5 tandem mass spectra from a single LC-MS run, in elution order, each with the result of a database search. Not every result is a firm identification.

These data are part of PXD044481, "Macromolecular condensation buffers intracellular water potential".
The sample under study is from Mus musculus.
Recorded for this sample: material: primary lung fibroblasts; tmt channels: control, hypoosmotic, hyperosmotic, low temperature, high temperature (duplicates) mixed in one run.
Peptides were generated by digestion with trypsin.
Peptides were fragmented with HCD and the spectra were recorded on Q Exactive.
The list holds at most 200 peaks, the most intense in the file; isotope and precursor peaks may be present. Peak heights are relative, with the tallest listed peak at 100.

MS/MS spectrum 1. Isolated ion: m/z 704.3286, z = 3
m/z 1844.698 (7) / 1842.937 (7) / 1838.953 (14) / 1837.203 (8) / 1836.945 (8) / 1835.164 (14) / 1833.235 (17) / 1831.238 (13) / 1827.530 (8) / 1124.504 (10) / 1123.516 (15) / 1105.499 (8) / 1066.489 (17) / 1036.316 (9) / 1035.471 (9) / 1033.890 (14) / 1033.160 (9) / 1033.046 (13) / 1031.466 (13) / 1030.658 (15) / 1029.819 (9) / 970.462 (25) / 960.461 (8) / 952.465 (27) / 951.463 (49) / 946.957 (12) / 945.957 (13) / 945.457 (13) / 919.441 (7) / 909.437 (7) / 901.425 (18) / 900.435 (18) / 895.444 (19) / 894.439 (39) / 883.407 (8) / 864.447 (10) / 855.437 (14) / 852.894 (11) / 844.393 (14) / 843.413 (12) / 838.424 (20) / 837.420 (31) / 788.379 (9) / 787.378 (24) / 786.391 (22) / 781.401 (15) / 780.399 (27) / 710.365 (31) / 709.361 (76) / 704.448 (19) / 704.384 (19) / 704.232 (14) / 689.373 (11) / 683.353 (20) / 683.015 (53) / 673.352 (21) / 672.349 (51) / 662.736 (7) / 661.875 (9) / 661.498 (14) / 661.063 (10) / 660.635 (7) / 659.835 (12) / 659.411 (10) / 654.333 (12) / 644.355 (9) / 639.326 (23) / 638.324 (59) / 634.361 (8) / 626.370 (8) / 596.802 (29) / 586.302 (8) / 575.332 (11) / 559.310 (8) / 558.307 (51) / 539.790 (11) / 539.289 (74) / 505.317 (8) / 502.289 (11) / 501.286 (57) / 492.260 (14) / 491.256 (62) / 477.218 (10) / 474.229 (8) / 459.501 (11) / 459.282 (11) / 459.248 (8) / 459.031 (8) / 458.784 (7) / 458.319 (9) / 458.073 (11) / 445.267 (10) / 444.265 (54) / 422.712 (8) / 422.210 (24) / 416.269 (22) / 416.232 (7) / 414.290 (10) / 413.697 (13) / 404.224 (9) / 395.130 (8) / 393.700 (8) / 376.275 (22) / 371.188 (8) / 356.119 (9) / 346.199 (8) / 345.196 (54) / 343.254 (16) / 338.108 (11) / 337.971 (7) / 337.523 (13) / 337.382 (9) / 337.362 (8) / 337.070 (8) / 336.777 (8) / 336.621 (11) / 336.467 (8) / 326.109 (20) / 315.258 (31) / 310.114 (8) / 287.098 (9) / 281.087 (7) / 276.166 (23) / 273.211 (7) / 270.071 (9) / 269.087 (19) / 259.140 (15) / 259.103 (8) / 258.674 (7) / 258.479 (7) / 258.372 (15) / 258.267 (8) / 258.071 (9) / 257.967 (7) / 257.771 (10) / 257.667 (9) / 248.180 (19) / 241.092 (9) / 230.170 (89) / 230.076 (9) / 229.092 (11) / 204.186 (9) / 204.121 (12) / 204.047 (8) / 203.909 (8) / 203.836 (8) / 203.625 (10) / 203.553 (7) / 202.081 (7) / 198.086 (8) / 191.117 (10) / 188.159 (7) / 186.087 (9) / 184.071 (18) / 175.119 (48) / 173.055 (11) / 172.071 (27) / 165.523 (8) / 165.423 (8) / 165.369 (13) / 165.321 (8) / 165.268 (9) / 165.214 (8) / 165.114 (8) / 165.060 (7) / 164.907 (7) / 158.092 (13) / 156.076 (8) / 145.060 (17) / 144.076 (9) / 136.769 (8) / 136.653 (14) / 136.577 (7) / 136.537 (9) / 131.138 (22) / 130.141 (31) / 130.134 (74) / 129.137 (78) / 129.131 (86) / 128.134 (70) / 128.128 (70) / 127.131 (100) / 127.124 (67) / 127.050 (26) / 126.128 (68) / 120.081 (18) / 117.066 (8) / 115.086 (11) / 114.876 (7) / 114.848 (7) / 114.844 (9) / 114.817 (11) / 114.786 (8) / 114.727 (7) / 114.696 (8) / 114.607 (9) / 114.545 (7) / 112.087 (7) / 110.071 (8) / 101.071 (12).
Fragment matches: y_1 +R 175.12 | y_2 +T 276.17 | y_3 +Q 404.22 | y_4 +S 491.26 | y_5 +F 638.32 | y_6 +A 709.36 | y_7 +A 780.40 | y_8 +G 837.42 | y_9 +G 894.44 | y_10 +G 951.46 | y_11 +N[Deamidated] 1066.49 | y_12 +G 1123.52 | b_1 +[TMT6plex]-D 345.20 | b_2 +V 444.27 | b_3 +G 501.29 | b_4 +G 558.31 | b_5 +N 672.35 | b_6 +N 786.39 | b_7 +G 843.41 | b_8 +G 900.44 | y_1-NH3 158.09 | y_2-NH3 259.14 | y_4-NH3 474.23 | y_12-H2O 1105.50 | a_2 416.27 | a_5 644.36 | GS-CO internal 117.07 | GS-H2O internal 127.05 | GN-CO internal 144.08 | GS internal 145.06 | GN internal 172.07 | GN[Deamidated] internal 173.06 | GGS-H2O internal 184.07 | GGA internal 186.09 | GGS internal 202.08 | NN internal 229.09 | GN[Deamidated]G internal 230.08 | GGSG internal 259.10 | GN[Deamidated]GG internal 287.10 | Q immonium 101.07 | R-NH3 immonium 112.09 | F immonium 120.08 | tag ion 230.17 | tag reporter 126.13 | tag reporter 127.12 | tag reporter 127.13 | tag reporter 128.13 | tag reporter 128.13 | tag reporter 129.13 | tag reporter 129.14 | tag reporter 130.13 | tag reporter 130.14 | tag reporter 131.14 | b_1 13C 346.20 | b_2 13C 445.27 | y_4 13C 492.26 | b_3 13C 502.29 | b_4 13C 559.31 | y_5 13C 639.33 | b_5 13C 673.35 | y_6 13C 710.37 | y_7 13C 781.40 | y_8 13C 838.42 | y_9 13C 895.44 | y_10 13C 952.47
Peptide candidates:
1. [TMT6plex]-DVGGNNGGSGN[Deamidated]GGGAAFSQTR via the M+1 peak - 90%
Mods: a TMT 6/10/11-plex tag on the N-terminus and deamidation on N11 | Molecular formula: C81[13C]4H133N28[15N]O34 | From protein: Transcription factor Sp1 (Sp1, O89090)

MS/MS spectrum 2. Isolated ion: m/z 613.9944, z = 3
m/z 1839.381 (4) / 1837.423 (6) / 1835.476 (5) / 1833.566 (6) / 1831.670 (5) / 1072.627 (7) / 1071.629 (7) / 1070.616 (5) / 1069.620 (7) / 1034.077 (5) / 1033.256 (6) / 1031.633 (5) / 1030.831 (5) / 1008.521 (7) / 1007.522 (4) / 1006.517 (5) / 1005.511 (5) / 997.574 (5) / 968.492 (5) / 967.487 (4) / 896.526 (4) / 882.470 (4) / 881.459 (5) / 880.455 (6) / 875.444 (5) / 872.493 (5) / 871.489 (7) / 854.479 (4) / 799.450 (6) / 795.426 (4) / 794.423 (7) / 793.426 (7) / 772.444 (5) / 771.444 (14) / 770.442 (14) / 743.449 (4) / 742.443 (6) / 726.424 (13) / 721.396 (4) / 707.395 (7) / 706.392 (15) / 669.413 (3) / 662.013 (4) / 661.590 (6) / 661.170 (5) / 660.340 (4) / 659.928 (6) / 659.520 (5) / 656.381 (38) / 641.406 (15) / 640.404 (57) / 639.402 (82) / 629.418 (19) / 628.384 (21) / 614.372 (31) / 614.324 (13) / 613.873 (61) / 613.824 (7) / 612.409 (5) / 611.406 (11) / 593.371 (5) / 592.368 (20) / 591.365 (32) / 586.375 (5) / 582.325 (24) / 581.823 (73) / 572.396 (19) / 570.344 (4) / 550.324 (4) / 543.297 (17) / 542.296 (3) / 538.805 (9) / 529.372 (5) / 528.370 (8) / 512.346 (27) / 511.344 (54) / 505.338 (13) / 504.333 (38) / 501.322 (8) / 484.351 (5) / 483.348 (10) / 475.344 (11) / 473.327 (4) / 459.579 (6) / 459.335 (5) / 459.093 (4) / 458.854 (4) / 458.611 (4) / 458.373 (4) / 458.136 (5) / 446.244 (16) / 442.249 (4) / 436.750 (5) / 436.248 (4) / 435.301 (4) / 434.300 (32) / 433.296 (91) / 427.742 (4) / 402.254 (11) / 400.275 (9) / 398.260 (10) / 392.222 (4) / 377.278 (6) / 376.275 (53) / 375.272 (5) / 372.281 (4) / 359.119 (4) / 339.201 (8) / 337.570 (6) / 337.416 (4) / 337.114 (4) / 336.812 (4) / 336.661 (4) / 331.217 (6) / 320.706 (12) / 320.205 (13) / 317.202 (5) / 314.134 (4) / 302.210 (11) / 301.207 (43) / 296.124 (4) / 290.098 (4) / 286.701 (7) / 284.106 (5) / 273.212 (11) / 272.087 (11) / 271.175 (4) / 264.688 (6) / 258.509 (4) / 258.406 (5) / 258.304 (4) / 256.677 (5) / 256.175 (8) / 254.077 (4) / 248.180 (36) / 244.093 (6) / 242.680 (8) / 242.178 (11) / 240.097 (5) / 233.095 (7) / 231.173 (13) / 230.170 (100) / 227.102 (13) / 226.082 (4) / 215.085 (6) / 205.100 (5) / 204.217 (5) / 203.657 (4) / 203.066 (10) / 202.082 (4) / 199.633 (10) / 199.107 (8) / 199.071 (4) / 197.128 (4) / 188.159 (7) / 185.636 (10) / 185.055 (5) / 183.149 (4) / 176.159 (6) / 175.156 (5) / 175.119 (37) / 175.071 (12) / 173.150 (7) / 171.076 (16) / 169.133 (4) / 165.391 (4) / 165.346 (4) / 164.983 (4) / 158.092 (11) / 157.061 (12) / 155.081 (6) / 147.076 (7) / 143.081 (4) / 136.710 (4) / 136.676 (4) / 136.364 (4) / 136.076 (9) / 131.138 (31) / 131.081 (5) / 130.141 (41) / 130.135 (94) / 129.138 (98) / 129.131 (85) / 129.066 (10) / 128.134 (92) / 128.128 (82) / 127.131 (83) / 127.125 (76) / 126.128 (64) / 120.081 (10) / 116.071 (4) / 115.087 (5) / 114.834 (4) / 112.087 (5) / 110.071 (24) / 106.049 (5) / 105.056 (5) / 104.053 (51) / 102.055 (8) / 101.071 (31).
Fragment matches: y_1 +K[TMT6plex] 376.28 | y_2 +G 433.30 | y_3 +A 504.33 | y_4 +S 591.37 | y_5 +D 706.39 | y_6 +S 793.43 | y_7 +S 880.46 | y_8 +S 967.49 | b_1 +[TMT6plex]-A 301.21 | b_2 +P 398.26 | b_3 +L 511.34 | b_4 +Q 639.40 | b_5 +M 770.44 | b_6 +T 871.49 | a_1 273.21 | a_3 483.35 | a_4 611.41 | a_5 742.44 | SSD-H2O internal 272.09 | SSD internal 290.10 | PLQ internal 339.20 | Q immonium 101.07 | M immonium 104.05 | tag ion 230.17 | tag reporter 126.13 | tag reporter 127.13 | tag reporter 127.13 | tag reporter 128.13 | tag reporter 128.13 | tag reporter 129.13 | tag reporter 129.14 | tag reporter 130.14 | tag reporter 130.14 | tag reporter 131.14 | M immonium 13C 105.06 | tag ion 13C 231.17 | b_1 13C 302.21 | y_1 13C 377.28 | y_2 13C 434.30 | y_2 13C2 435.30 | a_3 13C 484.35 | y_3 13C 505.34 | b_3 13C 512.35 | y_4 13C 592.37 | y_4 13C2 593.37 | a_4 13C 612.41 | b_4 13C 640.40 | b_4 13C2 641.41 | y_5 13C 707.40 | a_5 13C 743.45 | b_5 13C 771.44 | b_5 13C2 772.44 | y_6 13C 794.42 | y_6 13C2 795.43 | b_6 13C 872.49 | y_7 13C 881.46 | y_7 13C2 882.47 | y_8 13C 968.49
Peptide candidates:
1. [TMT6plex]-APLQMTSSSDSAGK[TMT6plex] via the M+2 peak - 99%
Mods: a TMT 6/10/11-plex tag on the N-terminus and a TMT 6/10/11-plex tag on K14 | Molecular formula: C71[13C]8H134N18[15N]2O27S | From protein: Coiled-coil domain-containing protein 9B (Ccdc9b, A3KGF9)

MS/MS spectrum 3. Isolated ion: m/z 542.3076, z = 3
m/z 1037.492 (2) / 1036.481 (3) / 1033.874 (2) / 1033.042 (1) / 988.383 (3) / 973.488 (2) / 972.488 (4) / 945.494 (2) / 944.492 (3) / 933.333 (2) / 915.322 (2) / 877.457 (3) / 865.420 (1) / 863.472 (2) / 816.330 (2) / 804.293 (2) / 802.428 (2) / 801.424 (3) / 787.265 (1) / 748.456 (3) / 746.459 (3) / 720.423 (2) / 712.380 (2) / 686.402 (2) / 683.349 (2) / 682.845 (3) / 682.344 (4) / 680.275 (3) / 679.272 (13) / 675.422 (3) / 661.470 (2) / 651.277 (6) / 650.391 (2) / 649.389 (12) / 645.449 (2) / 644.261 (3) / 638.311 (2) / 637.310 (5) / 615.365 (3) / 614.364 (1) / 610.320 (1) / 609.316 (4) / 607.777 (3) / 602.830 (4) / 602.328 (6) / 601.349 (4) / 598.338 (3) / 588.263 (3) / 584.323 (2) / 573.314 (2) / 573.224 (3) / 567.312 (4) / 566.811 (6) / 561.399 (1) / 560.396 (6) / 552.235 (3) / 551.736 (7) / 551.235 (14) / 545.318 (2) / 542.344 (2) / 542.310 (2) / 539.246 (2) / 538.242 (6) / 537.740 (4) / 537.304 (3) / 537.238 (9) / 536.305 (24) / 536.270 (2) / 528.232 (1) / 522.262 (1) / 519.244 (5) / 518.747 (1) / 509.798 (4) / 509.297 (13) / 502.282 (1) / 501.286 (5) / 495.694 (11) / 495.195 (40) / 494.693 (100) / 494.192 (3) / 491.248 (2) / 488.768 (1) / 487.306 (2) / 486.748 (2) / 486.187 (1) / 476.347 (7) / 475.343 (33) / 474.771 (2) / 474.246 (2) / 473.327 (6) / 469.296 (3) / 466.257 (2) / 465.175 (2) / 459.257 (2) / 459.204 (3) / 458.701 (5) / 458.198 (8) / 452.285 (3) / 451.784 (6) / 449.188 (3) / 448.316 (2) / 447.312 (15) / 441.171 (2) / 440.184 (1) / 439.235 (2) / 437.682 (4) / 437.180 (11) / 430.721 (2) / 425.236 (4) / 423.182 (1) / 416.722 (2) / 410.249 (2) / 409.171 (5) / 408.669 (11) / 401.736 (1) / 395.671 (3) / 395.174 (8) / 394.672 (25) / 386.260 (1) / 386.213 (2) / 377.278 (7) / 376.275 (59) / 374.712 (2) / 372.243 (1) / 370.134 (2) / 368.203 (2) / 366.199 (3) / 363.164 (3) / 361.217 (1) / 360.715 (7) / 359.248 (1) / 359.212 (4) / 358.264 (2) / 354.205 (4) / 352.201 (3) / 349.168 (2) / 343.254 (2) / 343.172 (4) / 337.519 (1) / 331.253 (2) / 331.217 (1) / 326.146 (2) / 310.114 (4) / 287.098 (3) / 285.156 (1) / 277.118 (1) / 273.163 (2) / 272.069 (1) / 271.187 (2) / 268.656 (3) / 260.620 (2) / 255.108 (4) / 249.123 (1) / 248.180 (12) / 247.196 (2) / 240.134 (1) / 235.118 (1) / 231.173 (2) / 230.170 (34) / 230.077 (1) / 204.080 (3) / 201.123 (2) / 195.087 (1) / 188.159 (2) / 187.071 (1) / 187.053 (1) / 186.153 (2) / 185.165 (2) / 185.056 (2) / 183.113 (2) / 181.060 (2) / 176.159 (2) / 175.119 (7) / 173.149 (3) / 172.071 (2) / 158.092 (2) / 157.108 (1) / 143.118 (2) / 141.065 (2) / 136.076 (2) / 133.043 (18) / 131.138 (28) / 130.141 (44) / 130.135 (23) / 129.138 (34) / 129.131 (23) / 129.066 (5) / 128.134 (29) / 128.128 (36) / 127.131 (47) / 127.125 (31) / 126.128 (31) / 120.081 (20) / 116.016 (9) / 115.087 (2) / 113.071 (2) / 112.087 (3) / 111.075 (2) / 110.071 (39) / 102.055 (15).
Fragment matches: y_1 +K[TMT6plex] 376.28 | y_2 +C[Carbamidomethyl] 536.31 | y_2^2+ 268.66 | y_3 +L 649.39 | y_4 +V 748.46 | b_2 +K[TMT6plex]E 487.31 | b_3 +N 601.35 | b_4^2+ +F 374.71 | b_5 +E 877.46 | b_5^2+ 439.24 | b_6^2+ +V 488.77 | y_1-H2O 358.26 | y_1-NH3 359.25 | b_2-H2O 469.30 | b_3-NH3 584.32 | b_4-NH3^2+ 366.20 | b_5-NH3^2+ 430.72 | parent^3+ 542.31 | E immonium 102.06 | F immonium 120.08 | C(cam) immonium 133.04 | tag ion 230.17 | tag reporter 126.13 | tag reporter 127.13 | tag reporter 127.13 | tag reporter 128.13 | tag reporter 128.13 | tag reporter 129.13 | tag reporter 129.14 | tag reporter 130.14 | tag reporter 130.14 | tag reporter 131.14 | tag ion 13C 231.17 | y_1 13C 377.28 | y_2 13C 537.30 | y_3 13C 650.39
Peptide candidates:
1. K[TMT6plex]ENFEVLC[Carbamidomethyl]K[TMT6plex] - 85%
Mods: a TMT 6/10/11-plex tag on K1, carbamidomethylation on C8 and a TMT 6/10/11-plex tag on K9 | Molecular formula: C67[13C]8H123N15[15N]2O20S | From protein: Serotransferrin (TF, Q29443)

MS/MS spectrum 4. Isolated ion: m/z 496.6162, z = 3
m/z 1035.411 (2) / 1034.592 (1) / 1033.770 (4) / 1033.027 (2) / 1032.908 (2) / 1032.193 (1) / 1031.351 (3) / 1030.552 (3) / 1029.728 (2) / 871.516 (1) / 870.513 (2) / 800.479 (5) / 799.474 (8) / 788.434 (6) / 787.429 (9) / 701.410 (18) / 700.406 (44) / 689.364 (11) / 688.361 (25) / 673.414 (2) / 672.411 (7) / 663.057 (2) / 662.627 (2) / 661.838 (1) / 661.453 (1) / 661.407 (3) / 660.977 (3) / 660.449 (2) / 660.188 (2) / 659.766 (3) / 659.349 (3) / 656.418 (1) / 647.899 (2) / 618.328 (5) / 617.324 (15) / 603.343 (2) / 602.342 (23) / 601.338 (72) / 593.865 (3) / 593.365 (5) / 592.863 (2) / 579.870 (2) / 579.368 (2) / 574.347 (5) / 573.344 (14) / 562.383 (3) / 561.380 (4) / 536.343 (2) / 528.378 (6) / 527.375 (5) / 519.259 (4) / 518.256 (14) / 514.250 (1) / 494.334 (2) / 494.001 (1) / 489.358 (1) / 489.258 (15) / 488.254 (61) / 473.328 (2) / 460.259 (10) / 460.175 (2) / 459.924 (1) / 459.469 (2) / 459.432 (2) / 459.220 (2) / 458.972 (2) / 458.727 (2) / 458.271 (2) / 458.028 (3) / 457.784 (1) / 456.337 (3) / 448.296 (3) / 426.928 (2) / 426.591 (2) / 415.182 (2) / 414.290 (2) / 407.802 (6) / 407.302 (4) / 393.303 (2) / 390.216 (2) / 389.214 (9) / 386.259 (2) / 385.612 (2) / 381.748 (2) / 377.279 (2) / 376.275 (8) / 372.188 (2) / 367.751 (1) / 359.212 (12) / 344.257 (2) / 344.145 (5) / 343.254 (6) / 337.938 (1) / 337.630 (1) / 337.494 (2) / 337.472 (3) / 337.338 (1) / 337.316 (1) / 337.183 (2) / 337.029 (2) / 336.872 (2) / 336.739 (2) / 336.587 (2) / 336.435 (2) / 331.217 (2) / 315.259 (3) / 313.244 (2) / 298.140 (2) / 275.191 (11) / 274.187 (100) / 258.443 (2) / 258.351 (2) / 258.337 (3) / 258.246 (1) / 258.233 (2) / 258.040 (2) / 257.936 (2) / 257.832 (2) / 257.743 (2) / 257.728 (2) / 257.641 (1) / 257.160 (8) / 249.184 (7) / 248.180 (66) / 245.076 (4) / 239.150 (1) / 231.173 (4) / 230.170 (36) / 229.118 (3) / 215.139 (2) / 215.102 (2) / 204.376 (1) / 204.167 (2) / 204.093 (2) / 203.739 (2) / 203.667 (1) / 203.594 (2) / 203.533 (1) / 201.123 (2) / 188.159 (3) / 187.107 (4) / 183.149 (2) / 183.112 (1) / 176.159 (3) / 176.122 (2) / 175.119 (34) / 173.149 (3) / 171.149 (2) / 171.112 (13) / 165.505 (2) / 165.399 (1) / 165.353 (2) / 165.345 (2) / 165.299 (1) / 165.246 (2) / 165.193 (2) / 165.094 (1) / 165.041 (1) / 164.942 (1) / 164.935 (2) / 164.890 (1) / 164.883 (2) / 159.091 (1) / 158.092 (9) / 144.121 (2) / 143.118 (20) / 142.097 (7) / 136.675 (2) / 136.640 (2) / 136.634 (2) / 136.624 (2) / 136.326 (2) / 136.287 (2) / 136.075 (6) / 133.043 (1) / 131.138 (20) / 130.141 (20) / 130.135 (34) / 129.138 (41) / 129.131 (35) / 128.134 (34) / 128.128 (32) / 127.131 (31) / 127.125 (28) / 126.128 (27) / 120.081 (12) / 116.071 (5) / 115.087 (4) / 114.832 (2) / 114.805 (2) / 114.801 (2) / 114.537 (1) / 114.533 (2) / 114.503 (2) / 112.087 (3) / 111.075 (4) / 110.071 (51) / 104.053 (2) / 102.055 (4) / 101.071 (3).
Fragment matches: y_1 +R 175.12 | y_2 +V 274.19 | y_3 +D 389.21 | y_4 +E 518.26 | y_5 +V 617.32 | y_6 +A 688.36 | y_7 +V 787.43 | b_1 +[TMT6plex]-E 359.21 | b_2 +E 488.25 | b_3 +L 601.34 | b_4 +V 700.41 | b_5 +V 799.47 | b_6 +A 870.51 | y_1-NH3 158.09 | y_2-NH3 257.16 | y_3-NH3 372.19 | a_1 331.22 | a_2 460.26 | a_3 573.34 | a_4 672.41 | VA-CO internal 143.12 | VA internal 171.11 | DV-CO internal 187.11 | VE-CO internal 201.12 | DV internal 215.10 | VE internal 229.12 | ED internal 245.08 | VED internal 344.15 | AVED internal 415.18 | E immonium 102.06 | R-NH3 immonium 112.09 | tag ion 230.17 | tag reporter 126.13 | tag reporter 127.13 | tag reporter 127.13 | tag reporter 128.13 | tag reporter 128.13 | tag reporter 129.13 | tag reporter 129.14 | tag reporter 130.14 | tag reporter 130.14 | tag reporter 131.14 | VA-CO internal 13C 144.12 | y_1 13C 176.12 | tag ion 13C 231.17 | y_2 13C 275.19 | y_3 13C 390.22 | b_2 13C 489.26 | y_4 13C 519.26 | a_3 13C 574.35 | b_3 13C 602.34 | b_3 13C2 603.34 | y_5 13C 618.33 | a_4 13C 673.41 | y_6 13C 689.36 | b_4 13C 701.41 | y_7 13C 788.43 | b_5 13C 800.48 | b_6 13C 871.52
Peptide candidates:
1. [TMT6plex]-EELVVAVEDVR via the M+1 peak - 99%
Mods: a TMT 6/10/11-plex tag on the N-terminus | Molecular formula: C62[13C]4H112N15[15N]O22 | From protein: Catenin alpha-1 (Ctnna1, P26231)

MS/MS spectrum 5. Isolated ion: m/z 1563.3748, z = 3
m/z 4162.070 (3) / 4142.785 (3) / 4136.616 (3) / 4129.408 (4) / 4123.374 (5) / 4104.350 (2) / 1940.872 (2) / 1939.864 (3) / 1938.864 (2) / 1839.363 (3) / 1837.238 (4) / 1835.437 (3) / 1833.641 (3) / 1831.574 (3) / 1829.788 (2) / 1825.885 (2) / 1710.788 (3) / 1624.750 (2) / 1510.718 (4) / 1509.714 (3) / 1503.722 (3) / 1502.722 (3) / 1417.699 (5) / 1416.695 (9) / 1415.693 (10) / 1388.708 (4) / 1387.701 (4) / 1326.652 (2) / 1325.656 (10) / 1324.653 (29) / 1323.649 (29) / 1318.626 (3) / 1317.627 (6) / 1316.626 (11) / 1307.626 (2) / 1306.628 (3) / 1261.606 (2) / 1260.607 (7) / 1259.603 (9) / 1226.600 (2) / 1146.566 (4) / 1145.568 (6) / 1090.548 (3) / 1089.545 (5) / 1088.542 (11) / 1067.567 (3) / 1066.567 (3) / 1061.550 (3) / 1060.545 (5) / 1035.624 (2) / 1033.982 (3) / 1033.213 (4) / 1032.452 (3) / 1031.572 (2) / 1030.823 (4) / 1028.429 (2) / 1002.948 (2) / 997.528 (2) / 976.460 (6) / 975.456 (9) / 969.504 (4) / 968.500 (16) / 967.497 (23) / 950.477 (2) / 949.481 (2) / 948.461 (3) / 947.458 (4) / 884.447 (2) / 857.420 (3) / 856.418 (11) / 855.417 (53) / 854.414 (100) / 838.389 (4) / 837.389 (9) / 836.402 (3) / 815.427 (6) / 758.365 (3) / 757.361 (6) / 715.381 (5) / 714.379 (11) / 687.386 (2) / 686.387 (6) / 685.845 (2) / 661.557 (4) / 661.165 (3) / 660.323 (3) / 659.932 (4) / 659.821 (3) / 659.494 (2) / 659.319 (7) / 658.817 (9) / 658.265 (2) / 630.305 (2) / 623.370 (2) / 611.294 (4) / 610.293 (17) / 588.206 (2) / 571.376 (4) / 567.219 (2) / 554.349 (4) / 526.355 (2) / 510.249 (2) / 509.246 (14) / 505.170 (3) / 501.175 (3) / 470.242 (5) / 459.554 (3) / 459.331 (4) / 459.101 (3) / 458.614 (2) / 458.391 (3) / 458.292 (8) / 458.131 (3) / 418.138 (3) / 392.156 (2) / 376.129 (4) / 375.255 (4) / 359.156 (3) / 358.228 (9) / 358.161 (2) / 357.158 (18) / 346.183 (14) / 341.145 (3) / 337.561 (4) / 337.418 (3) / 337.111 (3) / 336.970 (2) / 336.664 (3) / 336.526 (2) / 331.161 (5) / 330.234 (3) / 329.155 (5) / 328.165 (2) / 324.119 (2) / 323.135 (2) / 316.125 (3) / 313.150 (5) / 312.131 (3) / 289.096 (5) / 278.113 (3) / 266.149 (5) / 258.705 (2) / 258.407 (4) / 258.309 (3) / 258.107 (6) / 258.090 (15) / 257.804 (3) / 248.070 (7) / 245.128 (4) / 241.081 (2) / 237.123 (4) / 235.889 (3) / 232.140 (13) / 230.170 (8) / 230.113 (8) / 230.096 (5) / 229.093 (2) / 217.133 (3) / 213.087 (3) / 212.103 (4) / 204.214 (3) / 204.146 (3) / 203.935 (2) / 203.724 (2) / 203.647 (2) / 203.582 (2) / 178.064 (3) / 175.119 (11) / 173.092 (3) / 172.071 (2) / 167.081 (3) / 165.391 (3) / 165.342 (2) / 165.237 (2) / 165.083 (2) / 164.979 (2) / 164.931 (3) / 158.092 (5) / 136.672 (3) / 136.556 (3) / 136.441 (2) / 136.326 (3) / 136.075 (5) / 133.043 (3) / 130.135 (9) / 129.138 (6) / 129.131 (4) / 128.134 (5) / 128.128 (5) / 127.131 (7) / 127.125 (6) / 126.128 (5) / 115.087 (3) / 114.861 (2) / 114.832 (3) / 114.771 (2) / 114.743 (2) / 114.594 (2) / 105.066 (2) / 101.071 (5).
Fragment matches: y_1 +R 175.12 | y_2 +G 232.14 | y_3 +N 346.18 | y_4 +Y 509.25 | y_5 +T 610.29 | y_6 +F 757.36 | y_7 +P 854.41 | y_8 +L 967.50 | y_9 +V 1066.57 | y_10 +C[Carbamidomethyl] 1226.60 | y_11 +P 1323.65 | y_13 +GE 1509.71 | y_15 +SN 1710.79 | y_18 +GGN 1938.86 | b_1 +[TMT6plex]-Q 358.23 | y_1-NH3 158.09 | y_3-NH3 329.16 | y_3-NH3^2+ 165.08 | y_7-H2O 836.40 | y_7-NH3 837.39 | y_8-H2O 949.48 | y_11-NH3 1306.63 | b_3-CH4SO 554.35 | b_4-CH4SO 714.38 | b_5-CH4SO 815.43 | b_6-CH4SO 975.46 | b_7-CH4SO 1088.54 | b_8-CH4SO 1145.57 | b_9-CH4SO 1259.60 | b_10-CH4SO 1316.63 | b_11-CH4SO 1415.69 | b_12-CH4SO 1502.72 | a_1 330.23 | GNG internal 229.09 | YGG internal 278.11 | TQT-H2O internal 313.15 | NSN internal 316.13 | TQT internal 331.16 | QET-H2O internal 341.15 | PC[Carbamidomethyl]V internal 357.16 | QET internal 359.16 | SC[Carbamidomethyl]Q internal 376.13 | YGGN internal 392.16 | C[Carbamidomethyl]QE internal 418.14 | PC[Carbamidomethyl]VL internal 470.24 | SC[Carbamidomethyl]QE internal 505.17 | Q immonium 101.07 | C(cam) immonium 133.04 | Y immonium 136.08 | tag ion 230.17 | tag reporter 126.13 | tag reporter 127.13 | tag reporter 127.13 | tag reporter 128.13 | tag reporter 128.13 | tag reporter 129.13 | tag reporter 129.14 | tag reporter 130.14 | PC[Carbamidomethyl]V internal 13C 358.16 | y_4 13C 510.25 | y_5 13C 611.29 | b_4-CH4SO 13C 715.38 | y_6 13C 758.37 | y_7-NH3 13C 838.39 | y_7 13C 855.42 | y_7 13C2 856.42 | y_7 13C3 857.42 | y_8-H2O 13C 950.48 | y_8 13C 968.50 | y_8 13C2 969.50 | b_6-CH4SO 13C 976.46 | y_9 13C 1067.57 | b_7-CH4SO 13C 1089.55 | b_7-CH4SO 13C2 1090.55 | b_8-CH4SO 13C 1146.57 | b_9-CH4SO 13C 1260.61 | b_9-CH4SO 13C2 1261.61 | y_11-NH3 13C 1307.63 | b_10-CH4SO 13C 1317.63 | b_10-CH4SO 13C2 1318.63 | y_11 13C 1324.65 | y_11 13C2 1325.66 | y_11 13C3 1326.65 | b_11-CH4SO 13C 1416.70 | b_11-CH4SO 13C2 1417.70 | b_12-CH4SO 13C 1503.72 | y_13 13C 1510.72 | y_18 13C 1939.86 | y_18 13C2 1940.87
Peptide candidates:
1. [TMT6plex]-QM[Oxidation]LC[Carbamidomethyl]TC[Carbamidomethyl]LGNGVSC[Carbamidomethyl]QETAVTQTYGGNSNGEPC[Carbamidomethyl]VLPFTYNGR via the M+2 peak - 50%
2. [TMT6plex]-QM[Oxidation]LC[Carbamidomethyl]TC[Carbamidomethyl]LGNGVSC[Carbamidomethyl]QETAVTQTYGGNSN[Deamidated]GEPC[Carbamidomethyl]VLPFTYNGR via the M+1 peak - 25%
3. [TMT6plex]-QM[Oxidation]LC[Carbamidomethyl]TC[Carbamidomethyl]LGN[Deamidated]GVSC[Carbamidomethyl]QETAVTQTYGGNSNGEPC[Carbamidomethyl]VLPFTYNGR via the M+1 peak - 5%
4. [TMT6plex]-QM[Oxidation]LC[Carbamidomethyl]TC[Carbamidomethyl]LGNGVSC[Carbamidomethyl]QETAVTQTYGGN[Deamidated]SNGEPC[Carbamidomethyl]VLPFTYNGR via the M+1 peak - 5%
From protein: Fibronectin (Fn1, P11276)